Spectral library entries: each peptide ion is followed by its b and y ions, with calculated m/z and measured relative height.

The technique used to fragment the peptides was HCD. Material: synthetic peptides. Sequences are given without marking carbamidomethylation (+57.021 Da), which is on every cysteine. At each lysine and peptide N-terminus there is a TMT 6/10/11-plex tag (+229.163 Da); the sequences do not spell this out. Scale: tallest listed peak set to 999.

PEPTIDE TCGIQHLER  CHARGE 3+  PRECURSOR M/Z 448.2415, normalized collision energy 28
175.119	270 y1
277.656	599 y4(2+)
304.162	250 y2
331.218	30 b1
341.685	140 y5(2+)
398.227	40 y6(2+)
417.246	699 y3
426.738	30 y7(2+)
463.739	330 b6(2+)
491.249	110 b2
506.753	40 y8(2+)
520.281	100 b7(2+)
548.270	999 b3
554.305	929 y4
584.803	110 b8(2+)
661.354	500 b4
682.363	380 y5
789.413	260 b5
795.447	10 y6

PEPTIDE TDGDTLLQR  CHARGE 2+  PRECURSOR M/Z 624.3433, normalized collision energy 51
175.119	579 y1
303.178	90 y2
331.218	110 b1
416.262	40 y3
446.245	320 b2
503.266	140 b3
529.346	30 y4
618.293	999 b4
630.393	140 y5
719.341	220 b5
802.442	50 y7
832.425	30 b6

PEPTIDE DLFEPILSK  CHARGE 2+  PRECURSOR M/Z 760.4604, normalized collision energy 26
345.197	250 b1
376.276	110 y1
393.768	10 y5(2+)
458.281	250 b2
463.308	230 y2
576.392	150 y3
605.350	300 b3
689.476	30 y4
734.392	929 b4
786.529	999 y5
831.445	40 b5
915.571	250 y6
944.529	110 b6
1057.613	130 b7
1062.640	240 y7
1144.645	60 b8
1175.724	150 y8

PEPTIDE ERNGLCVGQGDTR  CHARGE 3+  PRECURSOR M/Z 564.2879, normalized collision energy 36
175.119	120 y1
258.161	30 b2(2+)
276.167	999 y2
315.182	20 b3(2+)
343.693	20 b4(2+)
359.213	20 b1
400.235	20 b5(2+)
448.215	20 y4
480.250	100 b6(2+)
529.784	40 b7(2+)
576.274	10 y5
622.324	70 b9(2+)
633.295	140 y6
650.835	50 b10(2+)
708.349	959 b11(2+)
732.363	60 y7
758.872	40 b12(2+)
892.394	40 y8
959.493	20 b6
1062.500	10 y10
1115.583	20 b8

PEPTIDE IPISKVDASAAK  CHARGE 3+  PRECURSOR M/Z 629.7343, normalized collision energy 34
343.254	819 b1
376.276	80 y1
447.313	60 y2
499.344	50 b5(2+)
518.350	40 y3
548.878	50 b6(2+)
553.391	20 b3
605.382	60 y4
606.392	460 b7(2+)
624.390	40 y8(2+)
641.910	40 b8(2+)
667.906	90 y9(2+)
676.419	250 y5
685.426	30 b9(2+)
720.945	20 b10(2+)
724.448	30 y10(2+)
756.464	20 b11(2+)
772.974	999 y11(2+)
791.446	50 y6
890.514	30 y7

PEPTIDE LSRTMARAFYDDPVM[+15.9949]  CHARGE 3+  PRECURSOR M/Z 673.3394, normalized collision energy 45
166.053	999 y1
265.122	140 y2
293.697	120 b3(2+)
343.254	370 b1
344.221	30 b4(2+)
362.174	40 y3
409.741	50 b5(2+)
430.286	130 b2
445.260	100 b6(2+)
523.311	110 b7(2+)
558.829	30 b8(2+)
586.387	30 b3
632.363	60 b9(2+)
713.895	100 b10(2+)
771.408	290 b11(2+)
828.922	190 b12(2+)
889.513	40 b6

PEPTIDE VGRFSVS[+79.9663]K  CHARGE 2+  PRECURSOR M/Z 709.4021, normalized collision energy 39
329.239	420 b1
376.276	999 y1
386.260	170 b2
542.361	400 b3
776.462	100 b5
875.530	190 b6

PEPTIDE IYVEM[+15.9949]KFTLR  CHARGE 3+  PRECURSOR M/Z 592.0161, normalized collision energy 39
175.119	999 y1
288.203	150 y2
343.254	569 b1
389.251	60 y3
447.292	130 y5(2+)
506.318	380 b2
520.810	60 y6(2+)
536.319	100 y4
605.386	290 b3
619.865	120 b6(2+)
693.399	40 b7(2+)
716.397	80 y9(2+)
734.429	230 b4
743.923	80 b8(2+)
800.465	40 b9(2+)

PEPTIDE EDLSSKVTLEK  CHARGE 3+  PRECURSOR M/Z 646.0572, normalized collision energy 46
359.213	260 b1
376.276	350 y1
474.240	999 b2
505.318	210 y2
559.827	140 b6(2+)
587.324	210 b3
609.361	80 b7(2+)
618.402	150 y3
631.908	20 y7(2+)
659.885	70 b8(2+)
674.356	210 b4
675.424	30 y8(2+)
719.450	240 y4
731.966	30 y9(2+)
761.388	120 b5
780.948	20 b10(2+)
789.479	10 y10(2+)
818.518	100 y5
1118.646	30 b6

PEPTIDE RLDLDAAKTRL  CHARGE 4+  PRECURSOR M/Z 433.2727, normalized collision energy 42
132.102	20 y1
193.639	180 b1(2+)
250.181	20 b2(2+)
288.203	30 y2
307.695	999 b3(2+)
364.237	40 b4(2+)
373.758	30 y4(2+)
389.251	70 y3
409.276	60 y5(2+)
421.750	629 b5(2+)
444.795	230 y6(2+)
447.947	90 b8(3+)
457.269	160 b6(2+)
481.629	50 b9(3+)
492.787	70 b7(2+)
499.355	20 b2
502.309	280 y7(2+)
558.851	60 y8(2+)
614.382	30 b3
616.364	60 y9(2+)
672.906	20 y10(2+)
842.493	30 b5
913.530	10 b6
984.568	20 b7

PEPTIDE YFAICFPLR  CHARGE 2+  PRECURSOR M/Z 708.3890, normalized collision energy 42
175.119	999 y1
385.256	290 y3
393.234	889 b1
532.324	150 y4
540.302	470 b2
611.339	929 b3
692.355	170 y5
724.423	599 b4
805.439	70 y6
876.476	220 y7
884.454	460 b5
1023.544	270 y8
1031.522	110 b6
1241.659	40 b8